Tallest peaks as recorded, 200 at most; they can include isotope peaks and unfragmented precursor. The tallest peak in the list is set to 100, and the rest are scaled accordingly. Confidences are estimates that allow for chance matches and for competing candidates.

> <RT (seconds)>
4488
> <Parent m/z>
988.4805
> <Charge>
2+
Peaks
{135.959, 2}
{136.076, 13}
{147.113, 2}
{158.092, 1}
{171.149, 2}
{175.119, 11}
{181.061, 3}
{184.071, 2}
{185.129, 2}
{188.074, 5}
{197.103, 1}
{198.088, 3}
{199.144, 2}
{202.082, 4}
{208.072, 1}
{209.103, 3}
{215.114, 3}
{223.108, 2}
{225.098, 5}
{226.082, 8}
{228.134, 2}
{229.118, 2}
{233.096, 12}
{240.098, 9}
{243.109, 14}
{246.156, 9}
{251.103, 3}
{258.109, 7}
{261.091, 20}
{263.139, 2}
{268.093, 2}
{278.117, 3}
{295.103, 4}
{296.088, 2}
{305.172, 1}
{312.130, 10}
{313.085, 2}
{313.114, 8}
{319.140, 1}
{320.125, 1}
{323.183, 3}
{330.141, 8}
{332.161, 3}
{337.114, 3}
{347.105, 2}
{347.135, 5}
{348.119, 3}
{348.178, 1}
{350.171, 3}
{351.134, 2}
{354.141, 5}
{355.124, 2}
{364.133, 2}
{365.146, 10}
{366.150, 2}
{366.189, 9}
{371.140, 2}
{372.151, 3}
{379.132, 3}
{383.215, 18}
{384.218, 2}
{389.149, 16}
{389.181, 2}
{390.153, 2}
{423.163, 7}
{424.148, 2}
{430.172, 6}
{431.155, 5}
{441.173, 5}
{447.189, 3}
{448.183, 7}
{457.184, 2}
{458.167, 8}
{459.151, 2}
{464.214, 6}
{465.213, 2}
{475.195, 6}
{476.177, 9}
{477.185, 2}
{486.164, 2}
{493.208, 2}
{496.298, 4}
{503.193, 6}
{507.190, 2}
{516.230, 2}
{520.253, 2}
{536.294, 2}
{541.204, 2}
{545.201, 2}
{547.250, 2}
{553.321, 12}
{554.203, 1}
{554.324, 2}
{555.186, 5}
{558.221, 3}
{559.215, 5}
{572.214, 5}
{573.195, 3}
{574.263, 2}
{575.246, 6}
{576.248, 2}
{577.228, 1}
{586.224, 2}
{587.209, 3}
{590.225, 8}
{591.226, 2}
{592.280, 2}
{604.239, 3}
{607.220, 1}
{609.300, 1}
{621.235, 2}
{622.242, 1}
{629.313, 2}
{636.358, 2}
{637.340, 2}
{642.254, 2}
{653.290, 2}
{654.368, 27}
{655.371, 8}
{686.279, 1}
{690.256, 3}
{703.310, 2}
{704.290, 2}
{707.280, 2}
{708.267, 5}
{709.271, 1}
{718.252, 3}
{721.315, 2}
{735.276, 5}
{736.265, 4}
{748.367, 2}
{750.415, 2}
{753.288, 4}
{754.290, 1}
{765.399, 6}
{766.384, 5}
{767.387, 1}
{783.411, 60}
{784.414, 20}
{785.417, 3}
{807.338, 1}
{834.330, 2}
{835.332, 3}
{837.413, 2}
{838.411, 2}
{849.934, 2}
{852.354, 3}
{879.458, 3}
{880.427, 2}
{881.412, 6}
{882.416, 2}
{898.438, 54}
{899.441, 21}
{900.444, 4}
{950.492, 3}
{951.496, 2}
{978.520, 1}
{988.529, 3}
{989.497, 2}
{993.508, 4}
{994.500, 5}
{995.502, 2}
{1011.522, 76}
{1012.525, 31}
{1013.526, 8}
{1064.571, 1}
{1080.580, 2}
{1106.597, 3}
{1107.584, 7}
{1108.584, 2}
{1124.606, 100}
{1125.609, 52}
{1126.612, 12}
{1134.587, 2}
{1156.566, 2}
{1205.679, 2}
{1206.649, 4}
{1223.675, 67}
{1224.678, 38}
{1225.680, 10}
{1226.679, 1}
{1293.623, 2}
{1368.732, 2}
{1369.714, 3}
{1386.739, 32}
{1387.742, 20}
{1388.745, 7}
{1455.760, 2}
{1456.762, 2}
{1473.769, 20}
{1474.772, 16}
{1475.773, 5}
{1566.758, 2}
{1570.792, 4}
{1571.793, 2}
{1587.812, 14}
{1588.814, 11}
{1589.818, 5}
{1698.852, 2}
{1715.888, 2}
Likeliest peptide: MEQNSYVIIDETGIHAR
Reliability: 0.99
Mods: none | Precursor error: -0.2 ppm | Share of listed intensity explained: 80% | Cleavages seen: 15 of 16 | Observed mass: 1974.946 Da
Fragment matches: immonium Y at 136.076, y1-17 at 158.092, y1 at 175.119, int NS-18 at 184.071, int NS at 202.082, int HA at 209.103, int QN-28 at 215.114, int SY-28 at 223.108, int ID at 229.118, a2 at 233.096, int EQ-18 at 240.098, int QN at 243.109, y2 at 246.156, int SY at 251.103, int EQ at 258.109, b2 at 261.091, int YV at 263.139, int QNS-18 at 312.130, int QNS at 330.141, int SYV-18 at 332.161, int NSY-18 at 347.135, int SYV at 350.171, int EQN-18 at 354.141, int NSY at 365.146, int NSY 13C at 366.150, y3-17 at 366.189, b3-18 at 371.140, int EQN at 372.151, y3 at 383.215, y3 13C at 384.218, b3 at 389.149, b3 13C at 390.153, int NSYV at 464.214, int NSYV 13C at 465.213, a4 at 475.195, b4-17 at 486.164, y4 at 496.298, b4 at 503.193, y5-17 at 536.294, y5 at 553.321, y5 13C at 554.324, b5-18 at 572.214, b5-17 at 573.195, b5 at 590.225, b5 13C at 591.226, y6-18 at 636.358, y6-17 at 637.340, y6 at 654.368, y6 13C at 655.371, b6-18 at 735.276, b6-17 at 736.265, b6 at 753.288, b6 13C at 754.290, y7-18 at 765.399, y7-17 at 766.384, y7-17 13C at 767.387, y7 at 783.411, y7 13C at 784.414, y7 13C2 at 785.417, b7-17 at 835.332, y15-17^2 at 849.934, b7 at 852.354, y8-18 at 880.427, y8-17 at 881.412, y8-17 13C at 882.416, y8 at 898.438, y8 13C at 899.441, y8 13C2 at 900.444, y9-18 at 993.508, y9-17 at 994.500, y9-17 13C at 995.502, y9 at 1011.522, y9 13C at 1012.525, y9 13C2 at 1013.526, y10-18 at 1106.597, y10-17 at 1107.584, y10-17 13C at 1108.584, y10 at 1124.606, y10 13C at 1125.609, y10 13C2 at 1126.612, y11-17 at 1206.649, y11 at 1223.675, y11 13C at 1224.678, y11 13C2 at 1225.680, y11 13C3 at 1226.679, y12-18 at 1368.732, y12-17 at 1369.714, y12 at 1386.739, y12 13C at 1387.742, y12 13C2 at 1388.745, y13-18 at 1455.760, y13-18 13C at 1456.762, y13 at 1473.769, y13 13C at 1474.772, y13 13C2 at 1475.773, y14-17 at 1570.792, y14-17 13C at 1571.793, y14 at 1587.812, y14 13C at 1588.814, y14 13C2 at 1589.818, y15-17 at 1698.852

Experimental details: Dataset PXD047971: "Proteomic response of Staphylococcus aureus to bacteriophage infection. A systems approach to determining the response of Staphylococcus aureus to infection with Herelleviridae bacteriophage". Species: Staphylococcus aureus. Sample conditions: strain: SA191REV (sequence type 239); material: cells; medium: LB. The protein sample was treated with trypsin for digestion. The data come from Q Exactive HF.